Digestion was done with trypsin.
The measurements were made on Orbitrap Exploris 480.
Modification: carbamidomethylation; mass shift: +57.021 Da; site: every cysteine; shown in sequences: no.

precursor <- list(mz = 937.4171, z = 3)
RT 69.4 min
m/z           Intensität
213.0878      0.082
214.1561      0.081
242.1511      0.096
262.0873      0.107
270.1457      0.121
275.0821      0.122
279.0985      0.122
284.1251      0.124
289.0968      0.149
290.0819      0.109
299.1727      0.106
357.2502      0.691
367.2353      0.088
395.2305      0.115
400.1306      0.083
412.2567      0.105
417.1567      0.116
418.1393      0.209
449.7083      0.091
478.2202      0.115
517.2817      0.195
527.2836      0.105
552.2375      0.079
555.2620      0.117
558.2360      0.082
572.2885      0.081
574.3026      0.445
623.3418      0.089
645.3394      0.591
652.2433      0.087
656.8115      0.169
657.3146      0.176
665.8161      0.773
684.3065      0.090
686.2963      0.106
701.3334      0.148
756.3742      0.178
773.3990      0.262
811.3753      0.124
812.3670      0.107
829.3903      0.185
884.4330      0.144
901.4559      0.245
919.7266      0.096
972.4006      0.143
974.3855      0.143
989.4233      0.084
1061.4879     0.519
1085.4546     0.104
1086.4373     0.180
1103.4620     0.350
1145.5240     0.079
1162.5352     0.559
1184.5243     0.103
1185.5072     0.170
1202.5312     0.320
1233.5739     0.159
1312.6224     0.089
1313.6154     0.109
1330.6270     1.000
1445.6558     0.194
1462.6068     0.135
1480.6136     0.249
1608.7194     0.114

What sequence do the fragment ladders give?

The precursor at m/z 937.4171, charge 3+, has a neutral mass of 2809.229 Da.

y series read C-terminus first; origin at water plus a proton (19.018):
y? 357.2502: +338.2324 = residues left unassigned
y? 517.2817: +160.0315 = C(+57.02)
y? 574.3026: +57.0209 = G
y? 645.3394: +71.0368 = A
y? 773.3990: +128.0596 = Q
y? 901.4559: +128.0569 = Q
y? 1061.4879: +160.0320 = C(+57.02)
y? 1162.5352: +101.0473 = T
y? 1233.5739: +71.0387 = A
y? 1330.6270: +97.0531 = P
y? 1445.6558: +115.0288 = D
y? 1608.7194: +163.0636 = Y
Between the last y ion and the whole peptide (MH+): 1201.52 = residues left unassigned

From a start of one proton (1.007), the b ions read from the N-terminal end:
b2 242.1511: +241.1438 = a gap that could be L/I + Q
b3 299.1727: +57.0216 = G
b4 412.2567: +113.0840 = L/I
b5 572.2885: +160.0318 = C(+57.02)
b6 701.3334: +129.0449 = E
b7 829.3903: +128.0569 = Q
b8 989.4233: +160.0330 = C(+57.02)
b? 1103.4620: +114.0387 = possibly N, or G + G
b? 1202.5312: +99.0692 = V
b? 1480.6136: +278.0824 = a gap that could be D + Y, or M + M(+15.99)

Reading, N- to C-terminus: (241.1438 Da)GLCEQC(114.0387 Da)VYDPATCQQAGC(338.2324 Da) (unresolved stretches are given as masses). Mass does not tell L from I, so L stands for either.

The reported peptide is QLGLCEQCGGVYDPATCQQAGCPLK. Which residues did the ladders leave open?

Gap 241.1438 -> QL (241.143)
Gap 114.0387 -> GG (114.043)
Gap 338.2324 -> PLK (338.232)
The peptide's calculated mass is 2809.229 Da.

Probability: 99%
Fragment matches:
213.0878	int. DP
214.1561	a2+
242.1511	b2+
262.0873	int. TC
270.1457	int. PAT
275.0821	int. CGG
279.0985	int. YD
284.1251	int. DPA
289.0968	int. QC
290.0819	int. CE
299.1727	b3+
357.2502	y3+
395.2305	b4-NH3+
400.1306	int. CEQ-H2O
412.2567	b4+
417.1567	int. CQQ
418.1393	int. CEQ
517.2817	y4+
555.2620	b5-NH3+
558.2360	int. PATCQ
572.2885	b5+
574.3026	y5+
645.3394	y6+
656.8115	y12-H2O++
657.3146	y12-H2O++ iso1
665.8161	y12++
684.3065	b6-NH3+
686.2963	int. PATCQQ
701.3334	b6+
756.3742	y7-NH3+
773.3990	y7+
811.3753	b7-H2O+
812.3670	b7-NH3+
829.3903	b7+
884.4330	y8-NH3+
901.4559	y8+
972.4006	b8-NH3+
989.4233	b8+
1061.4879	y9+
1085.4546	b10-H2O+
1086.4373	b10-NH3+
1103.4620	b10+
1162.5352	y10+
1184.5243	b11-H2O+
1185.5072	b11-NH3+
1202.5312	b11+
1233.5739	y11+
1312.6224	y12-H2O+
1313.6154	y12-H2O+ iso1
1330.6270	y12+
1445.6558	y13+
1462.6068	b13-H2O+
1480.6136	b13+
1608.7194	y14+